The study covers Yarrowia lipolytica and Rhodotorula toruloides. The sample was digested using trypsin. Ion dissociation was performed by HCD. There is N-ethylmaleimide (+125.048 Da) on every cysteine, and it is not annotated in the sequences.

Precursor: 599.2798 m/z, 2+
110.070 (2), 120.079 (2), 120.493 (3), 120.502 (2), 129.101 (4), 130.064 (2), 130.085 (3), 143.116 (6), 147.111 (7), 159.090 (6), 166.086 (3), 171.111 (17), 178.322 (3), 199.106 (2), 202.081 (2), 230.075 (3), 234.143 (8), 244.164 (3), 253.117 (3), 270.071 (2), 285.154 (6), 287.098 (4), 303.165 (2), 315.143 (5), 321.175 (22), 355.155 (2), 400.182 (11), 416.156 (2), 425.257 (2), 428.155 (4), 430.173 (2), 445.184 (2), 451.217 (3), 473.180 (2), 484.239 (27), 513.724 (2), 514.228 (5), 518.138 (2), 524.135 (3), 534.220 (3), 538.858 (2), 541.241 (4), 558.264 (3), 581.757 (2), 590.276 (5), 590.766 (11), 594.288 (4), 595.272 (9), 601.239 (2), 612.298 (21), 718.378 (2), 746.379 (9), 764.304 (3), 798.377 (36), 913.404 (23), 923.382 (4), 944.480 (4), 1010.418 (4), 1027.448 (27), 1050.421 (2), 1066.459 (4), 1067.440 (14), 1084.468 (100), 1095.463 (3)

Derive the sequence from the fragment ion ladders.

Precursor: m/z 599.2798; charge: 2+; neutral mass: 1196.545 Da.

From the C-terminus, the y series, with water plus one proton (19.018) as its origin:
y1 147.111: +128.093 = K
y2 234.143: +87.032 = S
y3 321.175: +87.032 = S
y4 484.239: +163.064 = Y
y5 612.298: +128.059 = Q
y6 798.377: +186.079 = W
y7 913.404: +115.027 = D
y8 1027.448: +114.044 = N
y9 1084.468: +57.020 = G
From: last y ion; to: whole peptide (MH+); difference: 113.08 = L/I

b series from the N-terminal end, starting value H+ (1.007):
b2 171.111: +170.104 = a gap that could be A + V, or G + L/I
b3 285.154: +114.043 = N
b4 400.182: +115.028 = D

Sequence matched: IGNDWQYSSK (theoretical mass 1196.546 Da). The mass differences alone cannot distinguish L from I.

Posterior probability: 99%
Ion assignments: 1084.468 [y9] | 798.377 [y6] | 1027.448 [y8] | 484.239 [y4] | 913.404 [y7] | 321.175 [y3] | 612.298 [y5] | 171.111 [b2] | 1067.440 [y9-NH3] | 590.766 [parent-NH3²⁺] | 400.182 [b4] | 595.272 [y5-NH3] | 234.143 [y2] | 147.111 [y1] | 143.116 [a2] | 285.154 [b3] | 159.090 [Imm-W] | 315.143 [internal WQ] | 590.276 [parent-H2O²⁺] | 514.228 [y8²⁺] | 129.101 [y1-H2O] | 594.288 [y5-H2O] | 287.098 [internal GND] | 1010.418 [y8-NH3] | 1066.459 [y9-H2O] | 230.075 [internal ND] | 534.220 [y9-NH3²⁺] | 130.085 [y1-NH3] | 473.180 [internal GNDW] | 430.173 [internal DWQ] | 303.165 [y3-H2O] | 202.081 [internal ND-CO] | 416.156 [internal NDW]